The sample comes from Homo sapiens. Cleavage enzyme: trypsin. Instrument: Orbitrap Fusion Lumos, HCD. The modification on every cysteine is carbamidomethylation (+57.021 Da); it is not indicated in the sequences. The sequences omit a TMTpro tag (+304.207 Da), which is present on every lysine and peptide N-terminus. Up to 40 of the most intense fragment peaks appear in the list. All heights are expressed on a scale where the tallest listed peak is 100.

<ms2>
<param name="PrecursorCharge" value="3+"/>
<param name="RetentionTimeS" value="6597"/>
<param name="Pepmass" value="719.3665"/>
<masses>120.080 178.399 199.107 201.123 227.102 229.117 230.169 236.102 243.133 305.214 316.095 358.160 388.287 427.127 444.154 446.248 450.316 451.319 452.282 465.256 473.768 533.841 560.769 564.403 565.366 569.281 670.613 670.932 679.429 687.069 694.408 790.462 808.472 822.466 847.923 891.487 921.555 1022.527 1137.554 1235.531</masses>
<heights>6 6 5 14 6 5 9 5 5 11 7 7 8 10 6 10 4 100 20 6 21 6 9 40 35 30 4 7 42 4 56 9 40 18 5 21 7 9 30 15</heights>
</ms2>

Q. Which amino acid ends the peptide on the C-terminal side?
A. Lysine (K).

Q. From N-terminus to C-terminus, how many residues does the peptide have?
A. Peptide length = 12 residues.

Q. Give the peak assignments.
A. 451.319 -> y1, 564.403 -> y2, 679.429 -> y3, 808.472 -> y4, 921.555 -> y5, 452.282 -> b1, 565.366 -> b2, 694.408 -> b3, 822.466 -> b4, 1235.531 -> b7, 790.462 -> y4-H2O, 891.487 -> b5-H3PO4, 1022.527 -> b6-H3PO4, 1137.554 -> b7-H3PO4, 201.123 -> internal-DI-CO, 229.117 -> internal-DI, 243.133 -> internal-LE, 358.160 -> internal-DIE, 120.080 -> immonium F, 305.214 -> intact tag

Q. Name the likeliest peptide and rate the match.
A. FLEQS[Phospho]MDIEDLK
Certainty: 0.99
Runners-up: -

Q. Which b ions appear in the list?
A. b1, b2, b3, b4 and b7.

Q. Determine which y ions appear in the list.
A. y1, y2, y3, y4 and y5.

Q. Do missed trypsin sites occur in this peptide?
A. Zero missed sites.

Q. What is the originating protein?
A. Chromosome-associated kinesin KIF4A (KIF4A, O95239), residues 1034 to 1045; number of other genes with the same peptide: 1.